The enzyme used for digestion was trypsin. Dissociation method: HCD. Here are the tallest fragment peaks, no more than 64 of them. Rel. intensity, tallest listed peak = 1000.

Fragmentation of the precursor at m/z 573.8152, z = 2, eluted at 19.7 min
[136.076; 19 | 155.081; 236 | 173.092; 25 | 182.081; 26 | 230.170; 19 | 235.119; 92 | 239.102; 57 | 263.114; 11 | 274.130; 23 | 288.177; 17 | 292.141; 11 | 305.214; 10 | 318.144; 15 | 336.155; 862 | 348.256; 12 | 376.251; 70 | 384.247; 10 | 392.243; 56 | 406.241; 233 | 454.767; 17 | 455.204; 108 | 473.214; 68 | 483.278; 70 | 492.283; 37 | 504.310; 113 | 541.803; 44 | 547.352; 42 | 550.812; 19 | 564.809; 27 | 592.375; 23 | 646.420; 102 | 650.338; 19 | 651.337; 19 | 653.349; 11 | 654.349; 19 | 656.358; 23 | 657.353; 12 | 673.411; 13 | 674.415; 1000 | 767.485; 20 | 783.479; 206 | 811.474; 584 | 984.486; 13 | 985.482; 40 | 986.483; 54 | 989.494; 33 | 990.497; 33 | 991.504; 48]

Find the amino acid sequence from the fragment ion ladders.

The precursor, m/z 573.8152 with charge state 2+, has neutral mass 1145.616 Da.

y series, read from the C-terminus, beginning at water plus a proton (19.018):
y1 182.081: +163.063 = Y
y2 239.102: +57.021 = G
y3 336.155: +97.053 = P
y4 473.214: +137.059 = H
Interval from the last y ion to the full peptide (MH+): 673.41 = a stretch that the mass alone does not identify

b-ion ladder, read starting at the N-terminus, from a single proton (1.007):
b1 376.251: +375.244 = A with the terminal +304.21
b2 504.310: +128.059 = Q
b4 674.415: +170.105 = possibly A + V, or G + L/I (order not shown)
b5 811.474: +137.059 = H
From the last b ion up to MH+ less water: 317.14 = possibly M + W (order not shown)

These steps get as far as (tmtpro)-AQ[gap 170.105]HPGY, leaving the gaps open.

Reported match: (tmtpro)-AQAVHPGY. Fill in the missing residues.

AV accounts for the 170.105 gap (calc. 170.106).
Total: 1145.615 Da calculated, 1145.616 Da from the precursor.

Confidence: confident
Explained peaks: 136.076 = imm. Y, 155.081 = internal-PG, 182.081 = y1, 235.119 = internal-HP, 239.102 = y2, 292.141 = internal-HPG, 305.214 = intact tag, 318.144 = y3-H2O, 336.155 = y3, 348.256 = a1, 376.251 = b1, 406.241 = b5++, 454.767 = b6++, 455.204 = y4-H2O, 473.214 = y4, 483.278 = b7++, 504.310 = b2, 547.352 = a3, 564.809 = p-H2O++, 646.420 = a4, 674.415 = b4, 783.479 = a5, 811.474 = b5